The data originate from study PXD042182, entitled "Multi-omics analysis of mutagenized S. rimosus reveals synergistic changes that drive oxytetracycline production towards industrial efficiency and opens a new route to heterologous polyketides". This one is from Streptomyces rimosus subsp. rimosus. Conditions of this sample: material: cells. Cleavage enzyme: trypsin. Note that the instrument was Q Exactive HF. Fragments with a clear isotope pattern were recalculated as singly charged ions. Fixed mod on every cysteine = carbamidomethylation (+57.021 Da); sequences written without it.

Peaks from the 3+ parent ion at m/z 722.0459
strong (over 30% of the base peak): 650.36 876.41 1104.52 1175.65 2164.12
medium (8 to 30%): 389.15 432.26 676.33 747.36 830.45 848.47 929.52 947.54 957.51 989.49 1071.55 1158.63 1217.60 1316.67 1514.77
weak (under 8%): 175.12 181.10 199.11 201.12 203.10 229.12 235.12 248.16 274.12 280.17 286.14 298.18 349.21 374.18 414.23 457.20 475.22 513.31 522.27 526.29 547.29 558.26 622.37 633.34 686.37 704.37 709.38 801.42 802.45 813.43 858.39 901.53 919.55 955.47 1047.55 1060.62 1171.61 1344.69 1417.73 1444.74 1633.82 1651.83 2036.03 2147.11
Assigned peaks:
| m/z | ion |
|---|---|
| 175.12 | y1 |
| 432.26 | y3 |
| 547.29 | y4 |
| 676.33 | y5 |
| 747.36 | y6 |
| 876.41 | y7 |
| 989.49 | y8 |
| 1104.52 | y9 |
| 1217.60 | y10 |
| 1316.67 | y11 |
| 1417.73 | y12 |
| 1514.77 | y13 |
| 1651.83 | y14 |
| 2036.03 | y18 |
| 414.23 | b4 |
| 513.31 | b5 |
| 650.36 | b6 |
| 848.47 | b8 |
| 947.54 | b9 |
| 1060.62 | b10 |
| 1175.65 | b11 |
| 858.39 | y7-H2O |
| 1633.82 | y14-H2O |
| 199.11 | b4-NH3 2+ |
| 633.34 | b6-NH3 |
| 830.45 | b8-H2O |
| 929.52 | b9-H2O |
| 1158.63 | b11-NH3 |
| 622.37 | a6 |
| 2164.12 | p |
| 201.12 | int TV |
| 229.12 | int EV |
| 235.12 | int HP |
| 280.17 | int PTV-H2O |
| 286.14 | int GEV |
| 298.18 | int PTV |
| 526.29 | int PTVID |
Call: KGEVVHPTVIDIEAEDKER
How sure: 0.99
Monoisotopic mass: 2163.1172 Da | Backbone bonds with an ion: 15 of 18 | Protein: DNA gyrase subunit B (gyrBR2, A0ABY3Z3I6) | Neutral mass: 2163.116 Da